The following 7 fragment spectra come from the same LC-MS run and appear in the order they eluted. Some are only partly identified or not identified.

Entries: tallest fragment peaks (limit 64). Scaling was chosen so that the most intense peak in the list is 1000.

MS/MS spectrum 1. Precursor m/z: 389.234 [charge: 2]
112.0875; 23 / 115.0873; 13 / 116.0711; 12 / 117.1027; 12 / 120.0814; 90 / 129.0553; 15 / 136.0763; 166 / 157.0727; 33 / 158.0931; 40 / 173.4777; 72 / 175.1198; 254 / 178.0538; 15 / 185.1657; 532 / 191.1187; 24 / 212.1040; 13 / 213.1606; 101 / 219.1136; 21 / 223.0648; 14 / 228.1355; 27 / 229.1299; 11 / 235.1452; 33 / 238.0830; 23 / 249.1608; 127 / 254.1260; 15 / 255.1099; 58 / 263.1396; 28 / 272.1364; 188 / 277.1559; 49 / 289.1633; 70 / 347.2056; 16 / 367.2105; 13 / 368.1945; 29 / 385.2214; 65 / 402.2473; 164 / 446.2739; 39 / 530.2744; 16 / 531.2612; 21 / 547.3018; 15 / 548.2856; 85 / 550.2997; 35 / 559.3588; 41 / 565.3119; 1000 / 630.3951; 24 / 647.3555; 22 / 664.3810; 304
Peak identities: 175.1198 -> y1 +R, 347.2056 -> y3 +AT, 446.2739 -> y4 +V, 559.3588 -> y5 +I, 630.3951 -> y6 +A, 219.1136 -> b2 +FA, 158.0931 -> y1-NH3, 191.1187 -> a2, 112.0875 -> imm R-NH3, 120.0814 -> imm F
What it could be:
1. FAIVATR	probable
Calculated monoisotopic mass: 776.4545 Da
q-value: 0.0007

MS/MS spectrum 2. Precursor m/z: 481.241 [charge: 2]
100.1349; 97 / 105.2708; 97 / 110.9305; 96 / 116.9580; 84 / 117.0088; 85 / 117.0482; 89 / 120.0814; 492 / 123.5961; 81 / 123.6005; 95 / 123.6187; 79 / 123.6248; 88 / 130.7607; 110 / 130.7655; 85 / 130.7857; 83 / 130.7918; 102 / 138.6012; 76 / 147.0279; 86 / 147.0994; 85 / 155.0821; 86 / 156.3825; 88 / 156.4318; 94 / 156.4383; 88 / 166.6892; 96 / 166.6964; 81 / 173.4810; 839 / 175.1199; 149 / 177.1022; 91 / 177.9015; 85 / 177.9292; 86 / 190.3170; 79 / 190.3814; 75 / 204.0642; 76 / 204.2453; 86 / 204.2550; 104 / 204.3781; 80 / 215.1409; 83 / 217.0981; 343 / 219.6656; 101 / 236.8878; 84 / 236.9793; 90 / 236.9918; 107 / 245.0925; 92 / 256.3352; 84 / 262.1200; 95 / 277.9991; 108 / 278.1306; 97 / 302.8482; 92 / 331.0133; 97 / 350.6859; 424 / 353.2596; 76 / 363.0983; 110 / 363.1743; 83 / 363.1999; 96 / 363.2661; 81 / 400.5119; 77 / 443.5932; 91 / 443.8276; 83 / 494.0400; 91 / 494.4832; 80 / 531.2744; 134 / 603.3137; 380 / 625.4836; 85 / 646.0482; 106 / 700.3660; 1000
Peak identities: 175.1199 -> y1 +R, 603.3137 -> y5, 700.3660 -> y6 +P, 350.6859 -> y6^2, 262.1200 -> b2 +FN, 245.0925 -> b2-NH3, 120.0814 -> imm F
What it could be:
1. FNPGELER	favoured

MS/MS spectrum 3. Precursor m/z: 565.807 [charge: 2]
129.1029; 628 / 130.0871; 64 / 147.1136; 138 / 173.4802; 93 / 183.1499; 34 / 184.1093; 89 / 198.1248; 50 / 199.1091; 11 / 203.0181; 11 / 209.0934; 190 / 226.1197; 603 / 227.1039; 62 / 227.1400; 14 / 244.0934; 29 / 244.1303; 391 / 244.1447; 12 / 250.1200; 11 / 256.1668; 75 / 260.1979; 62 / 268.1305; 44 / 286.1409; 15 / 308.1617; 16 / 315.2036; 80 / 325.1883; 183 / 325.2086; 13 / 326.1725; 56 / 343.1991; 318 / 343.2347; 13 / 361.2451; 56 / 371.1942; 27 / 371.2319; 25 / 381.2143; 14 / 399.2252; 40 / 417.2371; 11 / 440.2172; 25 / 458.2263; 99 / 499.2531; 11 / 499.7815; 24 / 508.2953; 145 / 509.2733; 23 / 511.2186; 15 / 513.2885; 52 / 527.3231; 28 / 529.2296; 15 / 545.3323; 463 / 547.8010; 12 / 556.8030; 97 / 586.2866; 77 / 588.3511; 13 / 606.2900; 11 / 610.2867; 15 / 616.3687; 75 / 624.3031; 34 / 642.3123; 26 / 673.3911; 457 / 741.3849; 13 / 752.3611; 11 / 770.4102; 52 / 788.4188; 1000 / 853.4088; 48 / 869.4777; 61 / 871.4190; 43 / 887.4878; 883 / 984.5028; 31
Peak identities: 147.1136 -> y1 +K, 260.1979 -> y2 +L, 361.2451 -> y3 +T, 545.3323 -> y5 +PS, 616.3687 -> y6 +A, 673.3911 -> y7 +G, 788.4188 -> y8 +D, 887.4878 -> y9 +V, 508.2953 -> y10^2 +K, 244.1303 -> b2 +DK, 343.1991 -> b3 +V, 458.2263 -> b4 +D, 586.2866 -> b6 +GA, 871.4190 -> b9 +PST, 984.5028 -> b10 +L, 129.1029 -> y1-H2O, 130.0871 -> y1-NH3, 343.2347 -> y3-H2O, 527.3231 -> y5-H2O, 770.4102 -> y8-H2O, 869.4777 -> y9-H2O, 499.7815 -> y10-NH3^2, 226.1197 -> b2-H2O, 227.1039 -> b2-NH3, 325.1883 -> b3-H2O, 326.1725 -> b3-NH3, 440.2172 -> b4-H2O, 752.3611 -> b8-H2O, 853.4088 -> b9-H2O, 315.2036 -> a3, 556.8030 -> precursor-H2O^2, 244.0934 -> DGA internal, 268.1305 -> PST-H2O internal, 286.1409 -> PST internal, 399.2252 -> PSTL internal
What it could be:
1. DKVDGAPSTLK	secure
Calculated monoisotopic mass: 1129.5979 Da
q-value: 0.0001

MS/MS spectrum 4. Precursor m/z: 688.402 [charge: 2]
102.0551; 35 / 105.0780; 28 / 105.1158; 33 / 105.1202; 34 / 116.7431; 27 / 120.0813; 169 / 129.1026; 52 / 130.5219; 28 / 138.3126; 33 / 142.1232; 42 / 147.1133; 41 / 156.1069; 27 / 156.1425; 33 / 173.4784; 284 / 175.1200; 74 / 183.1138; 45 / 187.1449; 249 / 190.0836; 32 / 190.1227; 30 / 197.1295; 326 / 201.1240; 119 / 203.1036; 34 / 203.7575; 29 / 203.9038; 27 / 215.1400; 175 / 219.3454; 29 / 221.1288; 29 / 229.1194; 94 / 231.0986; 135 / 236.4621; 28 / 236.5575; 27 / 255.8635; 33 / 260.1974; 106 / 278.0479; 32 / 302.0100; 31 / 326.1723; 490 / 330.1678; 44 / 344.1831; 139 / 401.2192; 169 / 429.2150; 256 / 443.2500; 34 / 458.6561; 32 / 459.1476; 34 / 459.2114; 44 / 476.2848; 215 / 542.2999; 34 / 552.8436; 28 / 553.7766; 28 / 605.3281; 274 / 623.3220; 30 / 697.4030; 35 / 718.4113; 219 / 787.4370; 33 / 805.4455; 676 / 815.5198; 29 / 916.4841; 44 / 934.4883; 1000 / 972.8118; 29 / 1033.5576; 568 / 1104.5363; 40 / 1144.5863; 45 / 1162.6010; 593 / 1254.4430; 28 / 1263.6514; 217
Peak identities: 175.1200 -> y1 +R, 805.4455 -> y7, 934.4883 -> y8 +E, 215.1400 -> b2 +TL, 787.4370 -> y7-H2O, 916.4841 -> y8-H2O, 197.1295 -> b2-H2O, 187.1449 -> a2, 102.0551 -> imm E, 120.0813 -> imm F
What it could be:
1. TLVKELFEALGR	favoured
Another precursor seems to contribute: ITEVESLESTLR, charge 2, m/z 688.87; its peaks: 344.1831 -> b3, 443.2500 -> b4, 476.2848 -> y4, 605.3281 -> y5, 718.4113 -> y6, 1033.5576 -> y9, 1162.6010 -> y10

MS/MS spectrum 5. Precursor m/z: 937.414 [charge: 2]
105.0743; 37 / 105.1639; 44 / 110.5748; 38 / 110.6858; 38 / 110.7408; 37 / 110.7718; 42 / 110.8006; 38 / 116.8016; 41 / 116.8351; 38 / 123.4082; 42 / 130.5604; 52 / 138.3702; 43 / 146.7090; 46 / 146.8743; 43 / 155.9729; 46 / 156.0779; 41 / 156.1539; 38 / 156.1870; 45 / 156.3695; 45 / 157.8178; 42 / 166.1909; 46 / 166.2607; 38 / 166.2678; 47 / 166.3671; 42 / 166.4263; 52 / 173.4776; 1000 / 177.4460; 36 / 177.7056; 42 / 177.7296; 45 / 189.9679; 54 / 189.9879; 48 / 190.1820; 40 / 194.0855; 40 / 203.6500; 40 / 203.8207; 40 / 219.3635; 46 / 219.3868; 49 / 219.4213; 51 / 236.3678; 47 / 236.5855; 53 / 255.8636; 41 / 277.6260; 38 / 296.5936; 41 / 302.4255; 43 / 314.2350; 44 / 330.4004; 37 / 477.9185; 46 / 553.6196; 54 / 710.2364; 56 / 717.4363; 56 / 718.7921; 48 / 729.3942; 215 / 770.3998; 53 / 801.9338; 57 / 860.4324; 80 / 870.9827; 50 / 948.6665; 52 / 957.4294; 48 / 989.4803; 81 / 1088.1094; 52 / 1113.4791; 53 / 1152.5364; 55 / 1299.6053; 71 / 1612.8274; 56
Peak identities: 729.3942 -> y6, 860.4324 -> y7 +M, 989.4803 -> y8 +E, 1152.5364 -> y9 +Y, 1299.6053 -> y10 +F
What it could be:
1. SVC(+57.02)NNFYEMPENTIR	probable
Calculated monoisotopic mass: 1872.8135 Da
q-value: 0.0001

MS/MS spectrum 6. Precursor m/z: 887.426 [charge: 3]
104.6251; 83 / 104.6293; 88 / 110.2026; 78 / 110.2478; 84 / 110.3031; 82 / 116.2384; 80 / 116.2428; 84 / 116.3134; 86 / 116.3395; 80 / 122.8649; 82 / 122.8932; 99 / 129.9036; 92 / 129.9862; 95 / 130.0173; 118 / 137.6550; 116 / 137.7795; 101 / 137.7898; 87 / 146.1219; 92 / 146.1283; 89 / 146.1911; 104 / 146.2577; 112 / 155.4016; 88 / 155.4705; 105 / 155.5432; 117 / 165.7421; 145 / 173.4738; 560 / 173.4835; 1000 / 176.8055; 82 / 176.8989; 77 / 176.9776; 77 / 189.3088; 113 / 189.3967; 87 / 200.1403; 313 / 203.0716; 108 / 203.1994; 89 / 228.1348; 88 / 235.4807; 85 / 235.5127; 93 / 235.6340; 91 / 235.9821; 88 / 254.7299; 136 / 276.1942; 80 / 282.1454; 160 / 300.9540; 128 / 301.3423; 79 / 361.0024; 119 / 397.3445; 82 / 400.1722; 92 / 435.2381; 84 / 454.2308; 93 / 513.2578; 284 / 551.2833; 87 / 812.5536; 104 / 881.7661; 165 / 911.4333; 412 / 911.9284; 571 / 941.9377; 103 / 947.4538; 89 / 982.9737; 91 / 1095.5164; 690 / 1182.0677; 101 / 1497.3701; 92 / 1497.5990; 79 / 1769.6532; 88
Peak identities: 911.4333 -> y18^2, 1095.5164 -> y22^2, 228.1348 -> b2 +QV, 282.1454 -> b3-NH3, 454.2308 -> b5-NH3, 551.2833 -> b6-NH3, 200.1403 -> a2, 881.7661 -> precursor-NH3^3, 911.9284 -> y18^2 iso1
What it could be:
1. QVAATPEAAPVSDMGDSKSADMAALAR	uncertain

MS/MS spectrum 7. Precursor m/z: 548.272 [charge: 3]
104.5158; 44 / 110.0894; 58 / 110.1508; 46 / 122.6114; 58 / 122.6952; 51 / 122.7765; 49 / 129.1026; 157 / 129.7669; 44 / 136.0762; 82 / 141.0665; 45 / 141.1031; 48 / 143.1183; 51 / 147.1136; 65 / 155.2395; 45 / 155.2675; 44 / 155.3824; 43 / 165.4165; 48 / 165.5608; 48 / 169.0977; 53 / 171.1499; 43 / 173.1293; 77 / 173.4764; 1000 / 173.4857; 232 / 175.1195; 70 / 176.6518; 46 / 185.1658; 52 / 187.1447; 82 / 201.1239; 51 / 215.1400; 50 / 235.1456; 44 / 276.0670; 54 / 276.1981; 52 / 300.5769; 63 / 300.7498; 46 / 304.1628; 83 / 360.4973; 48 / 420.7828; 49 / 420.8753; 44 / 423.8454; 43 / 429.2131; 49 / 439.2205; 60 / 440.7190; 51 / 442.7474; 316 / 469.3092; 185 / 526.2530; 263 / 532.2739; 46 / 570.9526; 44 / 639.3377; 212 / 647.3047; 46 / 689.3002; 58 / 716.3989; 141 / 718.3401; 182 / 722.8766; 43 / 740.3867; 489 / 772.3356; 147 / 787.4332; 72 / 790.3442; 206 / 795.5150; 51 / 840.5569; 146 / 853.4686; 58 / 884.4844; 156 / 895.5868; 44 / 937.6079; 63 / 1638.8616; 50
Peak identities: 147.1136 -> y1 +K, 439.2205 -> y3 +YE, 526.2530 -> y4 +S, 639.3377 -> y5 +L, 740.3867 -> y6 +T, 853.4686 -> y7 +I, 689.3002 -> b6, 790.3442 -> b7 +T, 129.1026 -> y1-H2O, 772.3356 -> b7-H2O, 136.0762 -> imm Y
What it could be:
1. KNEMEGTITLSYEK	secure
Calculated monoisotopic mass: 1641.7920 Da
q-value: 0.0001

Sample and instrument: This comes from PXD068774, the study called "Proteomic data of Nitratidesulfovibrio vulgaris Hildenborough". Organism of origin: Nitratidesulfovibrio vulgaris str. Hildenborough. Sample details: strain: Hildenborough DSM 644; material: whole cell pellet; treatment: no sulfamethoxazole; dose: 0 µM; medium: hydrogen, acetate, sulfate; time: day 31, late stationary phase; extract: tryptic digest of crude extract. Protease for the digest: trypsin. Measured on Orbitrap Fusion (HCD).